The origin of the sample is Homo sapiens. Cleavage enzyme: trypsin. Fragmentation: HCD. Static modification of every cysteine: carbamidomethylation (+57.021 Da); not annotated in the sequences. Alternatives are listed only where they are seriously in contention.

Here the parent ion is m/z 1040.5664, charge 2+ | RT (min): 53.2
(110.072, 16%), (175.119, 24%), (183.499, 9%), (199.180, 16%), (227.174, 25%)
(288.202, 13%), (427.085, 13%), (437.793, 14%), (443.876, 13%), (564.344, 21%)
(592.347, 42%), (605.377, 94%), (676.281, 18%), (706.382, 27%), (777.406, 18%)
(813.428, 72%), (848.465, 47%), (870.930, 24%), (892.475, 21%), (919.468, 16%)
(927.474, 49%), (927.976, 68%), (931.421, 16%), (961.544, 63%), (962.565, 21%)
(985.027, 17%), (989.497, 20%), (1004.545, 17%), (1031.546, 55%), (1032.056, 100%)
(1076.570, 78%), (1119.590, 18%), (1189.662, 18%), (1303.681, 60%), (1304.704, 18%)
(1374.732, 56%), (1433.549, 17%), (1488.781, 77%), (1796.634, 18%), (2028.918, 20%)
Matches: {"ILLDHNANIDIQN(+0.98)GFLLR": "high, 95%"}
Molecular formula: C93H150N26O28; Calculated mass: 2079.1113 Da; Mass error: +3.3 ppm; Source protein: Ankyrin repeat and SOCS box protein 7 (ASB7, Q9H672); Location: 168-185; Protein's organism: Homo sapiens
Assignments:
mz,ion
1032.056,precursor-NH3^2
605.377,y5
1076.570,y9
1488.781,y13
813.428,y14^2
927.976,y16^2 iso1
961.544,y8
1303.681,y11
1374.732,y12
1031.546,precursor-H2O^2
927.474,y16^2
848.465,y7
592.347,b5
706.382,b6
227.174,b2
870.930,y15^2
175.119,y1
1189.662,y10
1119.590,b10
1004.545,b9
110.072,imm H
199.180,a2
288.202,y2